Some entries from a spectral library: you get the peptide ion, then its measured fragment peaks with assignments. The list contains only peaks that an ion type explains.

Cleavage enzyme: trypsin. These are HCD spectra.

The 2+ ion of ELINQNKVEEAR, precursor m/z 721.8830
215.140	76	a(2)+
243.134	61	b(2)+
246.156	34	y(2)+
504.250	27	y(4)+
544.276	40	y(9)++
600.829	31	y(10)++
603.310	38	y(5)+
657.366	30	y(11)++
845.460	44	y(7)+
973.501	41	y(8)+
1087.550	100	y(9)+
1200.632	45	y(10)+
Confidence in the match: confident

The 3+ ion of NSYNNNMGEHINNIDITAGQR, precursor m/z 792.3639
174.087	43	a(2)+
175.118	16	y(1)+
202.082	39	b(2)+
229.092	27	internal NN
324.129	14	internal GEH
348.119	16	b(3)-NH3+
360.198	20	y(3)+
365.145	25	b(3)+
431.236	24	y(4)+
532.285	59	y(5)+
645.366	86	y(6)+
676.355	28	y(12)++
760.393	100	y(7)+
826.400	21	y(15)-NH3++
873.477	19	y(8)+
987.522	21	y(9)+
997.452	15	y(18)-NH3++
1005.972	42	y(18)++
1214.653	54	y(11)+
1351.697	27	y(12)+
Confidence in the match: confident